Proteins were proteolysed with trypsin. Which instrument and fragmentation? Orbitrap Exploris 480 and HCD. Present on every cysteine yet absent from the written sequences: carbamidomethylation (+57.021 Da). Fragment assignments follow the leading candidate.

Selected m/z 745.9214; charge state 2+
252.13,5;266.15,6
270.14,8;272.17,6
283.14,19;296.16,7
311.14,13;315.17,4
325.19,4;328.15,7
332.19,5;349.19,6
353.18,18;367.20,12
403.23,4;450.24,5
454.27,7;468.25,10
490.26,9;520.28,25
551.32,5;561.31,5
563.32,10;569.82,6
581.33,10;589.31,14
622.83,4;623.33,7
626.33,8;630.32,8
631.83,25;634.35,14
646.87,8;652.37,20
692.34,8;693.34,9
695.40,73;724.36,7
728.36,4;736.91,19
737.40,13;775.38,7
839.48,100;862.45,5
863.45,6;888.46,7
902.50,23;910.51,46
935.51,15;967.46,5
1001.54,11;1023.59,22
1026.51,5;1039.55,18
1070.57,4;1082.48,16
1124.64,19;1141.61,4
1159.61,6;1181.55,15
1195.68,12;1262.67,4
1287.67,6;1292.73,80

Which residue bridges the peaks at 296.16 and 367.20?
The peaks are 71.04 apart, matching alanine (A) with residue mass 71.04.

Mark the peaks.
839.48 -> y8, 1292.73 -> y13, 695.40 -> y14^2, 910.51 -> y9, 1023.59 -> y10, 652.37 -> b7, 1124.64 -> y11, 634.35 -> b7-18, 367.20 -> b4, 1195.68 -> y12, 563.32 -> b6-18, 581.33 -> b6, 646.87 -> y13^2, 270.14 -> internal-PAT, 454.27 -> internal-PATLA, 296.16 -> b3, 266.15 -> internal-PPA, 272.17 -> y2, 349.19 -> b4-18, 450.24 -> b5-18, 252.13 -> internal-PAT-18, 551.32 -> internal-PPATLA

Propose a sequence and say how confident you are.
{"TPPATLAPSALAQPR": 0.99}

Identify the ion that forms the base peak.
The ion observed at m/z 839.48 is y8. It represents the last 8 residues (PSALAQPR), charge 1+.

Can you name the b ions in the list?
b3, b4, b6 and b7.

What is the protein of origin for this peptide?
Polyketide synthase type I (MXAN_3619, Q1D6B7), residues 962 to 976.

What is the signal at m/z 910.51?
The m/z 910.51 peak is y9, meaning the last 9 residues (APSALAQPR), charge 1+.